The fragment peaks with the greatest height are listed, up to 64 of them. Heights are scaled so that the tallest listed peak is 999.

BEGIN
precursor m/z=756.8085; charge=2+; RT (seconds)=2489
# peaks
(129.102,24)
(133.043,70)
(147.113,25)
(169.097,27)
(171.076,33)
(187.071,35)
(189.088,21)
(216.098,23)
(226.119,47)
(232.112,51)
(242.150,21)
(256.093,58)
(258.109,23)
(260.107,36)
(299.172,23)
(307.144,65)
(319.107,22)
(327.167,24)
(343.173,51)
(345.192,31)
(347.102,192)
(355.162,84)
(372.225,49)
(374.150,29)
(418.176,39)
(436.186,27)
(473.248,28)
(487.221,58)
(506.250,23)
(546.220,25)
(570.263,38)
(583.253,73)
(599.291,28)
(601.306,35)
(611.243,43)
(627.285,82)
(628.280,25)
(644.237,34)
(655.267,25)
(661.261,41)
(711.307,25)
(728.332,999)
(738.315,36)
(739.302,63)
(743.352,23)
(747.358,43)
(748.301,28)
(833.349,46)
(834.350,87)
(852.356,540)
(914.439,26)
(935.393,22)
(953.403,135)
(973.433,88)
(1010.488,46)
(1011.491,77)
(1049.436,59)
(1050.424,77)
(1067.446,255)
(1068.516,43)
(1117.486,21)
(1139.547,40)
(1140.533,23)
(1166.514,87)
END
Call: GQ(+0.98)C(+57.02)VNTPGDFEC(+57.02)K
Estimated probability: 99%
Next best: none close
PTMs: deamidation on Q2, carbamidomethylation on C3 and carbamidomethylation on C12 | Precursor mass error: +0.2 ppm | Matched intensity: 46% | Bonds covered: 9 of 12 | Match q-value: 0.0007 | From protein: Fibrillin-1 (FBN1, P35555) | Organism: Homo sapiens | Measured neutral mass: 1511.602 Da
Assigned peaks:
147.113 → y1
307.144 → y2
436.186 → y3
583.253 → y4
852.356 → y7
953.403 → y8
1067.446 → y9
1166.514 → y10
187.071 → b2
347.102 → b3
661.261 → b6
129.102 → y1-H2O
418.176 → y3-H2O
834.350 → y7-H2O
935.393 → y8-H2O
1049.436 → y9-H2O
1050.424 → y9-NH3
655.267 → y11-NH3²⁺
644.237 → b6-NH3
319.107 → a3
748.301 → precursor-NH3²⁺
216.098 → NT internal
232.112 → C(+57.02)V-CO internal
260.107 → C(+57.02)V internal
374.150 → C(+57.02)VN internal
546.220 → PGDFE internal
133.043 → imm. C(cam)

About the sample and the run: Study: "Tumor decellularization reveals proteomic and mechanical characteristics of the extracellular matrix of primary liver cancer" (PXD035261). This one is from Homo sapiens. Proteolysis was carried out with trypsin. The instrument was Orbitrap Fusion Lumos, and the fragmentation method was HCD.